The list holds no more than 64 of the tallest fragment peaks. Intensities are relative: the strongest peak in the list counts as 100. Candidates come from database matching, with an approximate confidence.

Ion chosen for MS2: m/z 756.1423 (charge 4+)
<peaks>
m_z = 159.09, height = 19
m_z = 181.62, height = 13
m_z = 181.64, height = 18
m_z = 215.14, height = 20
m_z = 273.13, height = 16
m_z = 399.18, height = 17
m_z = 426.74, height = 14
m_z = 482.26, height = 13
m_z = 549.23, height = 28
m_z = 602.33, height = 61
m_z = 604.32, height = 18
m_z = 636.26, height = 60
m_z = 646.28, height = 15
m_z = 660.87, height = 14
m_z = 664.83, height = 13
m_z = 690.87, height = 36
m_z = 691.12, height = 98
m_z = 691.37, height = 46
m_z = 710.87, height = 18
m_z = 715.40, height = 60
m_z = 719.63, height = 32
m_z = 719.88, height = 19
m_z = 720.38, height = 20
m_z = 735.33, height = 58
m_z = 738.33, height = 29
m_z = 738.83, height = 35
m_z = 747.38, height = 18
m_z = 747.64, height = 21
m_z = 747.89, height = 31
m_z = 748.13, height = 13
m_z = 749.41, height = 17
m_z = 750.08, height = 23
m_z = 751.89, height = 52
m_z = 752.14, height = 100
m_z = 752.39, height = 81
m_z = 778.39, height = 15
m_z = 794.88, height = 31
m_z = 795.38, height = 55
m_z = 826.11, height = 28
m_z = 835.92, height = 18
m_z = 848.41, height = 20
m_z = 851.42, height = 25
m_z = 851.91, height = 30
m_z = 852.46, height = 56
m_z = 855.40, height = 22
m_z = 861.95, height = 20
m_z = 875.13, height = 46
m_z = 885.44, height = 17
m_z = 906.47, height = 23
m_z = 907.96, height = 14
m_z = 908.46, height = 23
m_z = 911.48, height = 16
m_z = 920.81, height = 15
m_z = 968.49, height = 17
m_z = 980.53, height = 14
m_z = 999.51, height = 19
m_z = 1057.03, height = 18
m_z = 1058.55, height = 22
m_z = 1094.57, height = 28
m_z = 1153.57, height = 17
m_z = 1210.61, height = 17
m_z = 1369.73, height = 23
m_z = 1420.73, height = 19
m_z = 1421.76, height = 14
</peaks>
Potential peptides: {"FNHFTEERDDIAILLINQHIAENIR": "firm, 99%"}
Calculated mass: 3020.5468 Da | Precursor mass error: -2.2 ppm | Bond coverage: 14 of 24 | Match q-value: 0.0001 | From protein: V-type proton ATPase subunit F (VMA7, P39111) | Residues whose order the peaks leave open: F1-N2, T5-E6, E7-D10, I11-A12, A21-R25
Peak assignments: 399.18 b3, 426.74 y7^2, 482.26 y8-17^2, 602.33 y5, 604.32 y10^2, 646.28 b10^2, 660.87 y11^2, 690.87 y23^4, 691.12 y23^4 isotope, 691.37 y23^4 2nd isotope, 715.40 y6, 738.33 b12^2, 738.83 b12^2 isotope, 749.41 y19^3, 751.89 precursor-17^4, 752.14 precursor-17^4 isotope, 752.39 precursor-17^4 2nd isotope, 794.88 b13^2, 795.38 b13^2 isotope, 826.11 y21^3, 851.42 b14^2, 851.91 b14^2 isotope, 852.46 y7, 875.13 y22^3, 907.96 b15^2, 908.46 b15^2 isotope, 920.81 y23^3, 980.53 y8, 1094.57 y9, 1210.61 b20^2

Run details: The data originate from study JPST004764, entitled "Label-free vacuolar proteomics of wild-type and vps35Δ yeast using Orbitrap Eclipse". The biological source of the sample is Saccharomyces cerevisiae. The sample: strain: BY4741; material: isolated vacuoles; genotype: vps35 deletion; time: stationary phase. For digestion, trypsin was used. Instrument = Orbitrap Eclipse; fragmentation = HCD.